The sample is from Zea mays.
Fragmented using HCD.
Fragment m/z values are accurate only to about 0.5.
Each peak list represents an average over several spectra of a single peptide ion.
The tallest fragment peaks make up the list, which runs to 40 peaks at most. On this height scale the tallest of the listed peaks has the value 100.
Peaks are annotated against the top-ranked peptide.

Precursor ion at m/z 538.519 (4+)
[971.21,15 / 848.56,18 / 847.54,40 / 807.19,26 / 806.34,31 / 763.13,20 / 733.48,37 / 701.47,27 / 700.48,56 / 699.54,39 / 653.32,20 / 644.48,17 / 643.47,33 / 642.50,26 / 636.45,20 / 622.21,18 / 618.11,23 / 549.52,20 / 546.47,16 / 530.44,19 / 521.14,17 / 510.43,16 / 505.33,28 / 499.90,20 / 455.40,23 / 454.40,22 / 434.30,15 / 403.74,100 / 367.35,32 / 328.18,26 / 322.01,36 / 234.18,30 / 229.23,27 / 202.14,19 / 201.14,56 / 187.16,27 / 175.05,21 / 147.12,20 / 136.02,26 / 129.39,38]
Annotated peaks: 147.12 y1+, 234.18 y2+, 434.30 y4+, 505.33 y5+, 636.45 y6+, 733.48 y7+, 367.35 y7++, 653.32 y12++, 763.13 y14++, 806.34 y15++, 971.21 y18++, 847.54 b8+, 549.52 b10++, 136.02 imm Y, 848.56 b8+ isotope
Best candidate: LPDDVSYGIHLHAPMAAESK (0.99)
Modified residues: none; Monoisotopic mass: 2150.0466 Da; Cleavages seen: 11 of 19